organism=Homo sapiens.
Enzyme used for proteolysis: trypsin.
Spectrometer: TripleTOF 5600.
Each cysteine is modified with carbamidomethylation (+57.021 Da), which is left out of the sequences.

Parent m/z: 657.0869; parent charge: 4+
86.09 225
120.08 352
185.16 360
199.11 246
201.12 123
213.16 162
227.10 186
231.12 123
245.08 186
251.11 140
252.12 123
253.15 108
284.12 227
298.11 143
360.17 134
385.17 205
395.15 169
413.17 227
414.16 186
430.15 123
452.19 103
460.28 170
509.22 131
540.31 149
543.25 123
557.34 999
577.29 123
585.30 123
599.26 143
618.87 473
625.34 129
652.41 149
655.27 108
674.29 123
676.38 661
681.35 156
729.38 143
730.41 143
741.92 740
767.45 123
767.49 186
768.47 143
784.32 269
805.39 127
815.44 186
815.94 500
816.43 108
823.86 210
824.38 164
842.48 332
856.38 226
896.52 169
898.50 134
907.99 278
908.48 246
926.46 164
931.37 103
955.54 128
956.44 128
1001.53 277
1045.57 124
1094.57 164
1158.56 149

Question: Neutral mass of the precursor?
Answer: A neutral mass of 2624.318 Da follows from (m/z − 1.00728) × 4.

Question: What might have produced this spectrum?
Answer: IVPEGEWGQFMDALREPLPATLR
Conf.: 0.99

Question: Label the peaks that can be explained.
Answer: y5+ = 557.34 | y13++ = 741.92 | y12++ = 676.38 | y11++ = 618.87 | a2+ = 185.16 | y16++ = 907.99 | immonium L/I = 86.09 | y7+ = 767.49 | y14++ = 815.44 | y4+ = 460.28 | y8+ = 896.52 | b2+ = 213.16 | y5-NH3+ = 540.31 | y20++ = 1158.56 | y6-H2O+ = 652.41

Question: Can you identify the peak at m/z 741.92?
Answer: m/z 741.92: y13++, the last 13 residues (MDALREPLPATLR), charge 2+.

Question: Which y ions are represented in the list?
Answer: y4, y5, y7, y8, y11, y12, y13, y14, y16 and y20.

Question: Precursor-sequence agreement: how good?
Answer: Calculation gives m/z 657.0928, hence an error of -9.0 ppm.

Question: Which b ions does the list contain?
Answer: b2.